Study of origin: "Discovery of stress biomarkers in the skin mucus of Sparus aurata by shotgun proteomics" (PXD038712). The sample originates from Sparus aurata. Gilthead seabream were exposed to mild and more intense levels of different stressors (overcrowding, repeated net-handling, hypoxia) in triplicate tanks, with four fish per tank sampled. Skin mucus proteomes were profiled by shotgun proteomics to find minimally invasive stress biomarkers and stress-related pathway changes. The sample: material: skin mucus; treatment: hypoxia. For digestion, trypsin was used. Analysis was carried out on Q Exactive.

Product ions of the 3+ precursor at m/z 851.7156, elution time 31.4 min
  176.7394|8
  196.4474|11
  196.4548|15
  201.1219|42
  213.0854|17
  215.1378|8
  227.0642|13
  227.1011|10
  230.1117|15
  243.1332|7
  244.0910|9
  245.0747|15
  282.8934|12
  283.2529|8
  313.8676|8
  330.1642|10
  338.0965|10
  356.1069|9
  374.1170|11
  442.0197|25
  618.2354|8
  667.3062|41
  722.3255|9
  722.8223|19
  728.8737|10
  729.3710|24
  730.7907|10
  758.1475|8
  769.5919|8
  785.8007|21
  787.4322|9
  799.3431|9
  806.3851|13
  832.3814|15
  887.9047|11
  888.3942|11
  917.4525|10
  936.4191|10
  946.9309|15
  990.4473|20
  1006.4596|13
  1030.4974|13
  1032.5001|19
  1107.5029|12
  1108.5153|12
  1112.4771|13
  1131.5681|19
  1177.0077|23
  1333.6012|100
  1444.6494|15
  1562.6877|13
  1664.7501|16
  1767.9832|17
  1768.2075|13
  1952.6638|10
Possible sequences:
- SIEDESTQTTQPETAEAKEDSEK (fairly high)
Molecular formula: C102H165N27O49
Share of listed intensity explained: 57%
Protein: Optineurin (OPTN, A0A671XLP5)
Residues: 235-257
Neutral mass: 2552.125 Da
Peaks accounted for:
  176.7394|8 = unassigned
  196.4474|11 = unassigned
  196.4548|15 = unassigned
  201.1219|42 = b2
  213.0854|17 = unassigned
  215.1378|8 = IE-CO internal
  227.0642|13 = ED-H2O internal
  227.1011|10 = PE internal
  230.1117|15 = TQ internal
  243.1332|7 = IE internal
  244.0910|9 = unassigned
  245.0747|15 = ED internal
  282.8934|12 = unassigned
  283.2529|8 = unassigned
  313.8676|8 = unassigned
  330.1642|10 = b3
  338.0965|10 = unassigned
  356.1069|9 = EDE-H2O internal
  374.1170|11 = EDE internal
  442.0197|25 = unassigned
  618.2354|8 = unassigned
  667.3062|41 = y12++
  722.3255|9 = y13-H2O++
  722.8223|19 = y13-NH3++
  728.8737|10 = unassigned
  729.3710|24 = unassigned
  730.7907|10 = unassigned
  758.1475|8 = unassigned
  769.5919|8 = unassigned
  785.8007|21 = unassigned
  787.4322|9 = unassigned
  799.3431|9 = unassigned
  806.3851|13 = y7
  832.3814|15 = y15++
  887.9047|11 = y16-NH3++
  888.3942|11 = unassigned
  917.4525|10 = unassigned
  936.4191|10 = unassigned
  946.9309|15 = y17++
  990.4473|20 = y18++
  1006.4596|13 = y9
  1030.4974|13 = unassigned
  1032.5001|19 = unassigned
  1107.5029|12 = y10
  1108.5153|12 = y10 13C
  1112.4771|13 = y20++
  1131.5681|19 = unassigned
  1177.0077|23 = y21++
  1333.6012|100 = y12
  1444.6494|15 = y13-NH3
  1562.6877|13 = y14
  1664.7501|16 = unassigned
  1767.9832|17 = unassigned
  1768.2075|13 = unassigned
  1952.6638|10 = unassigned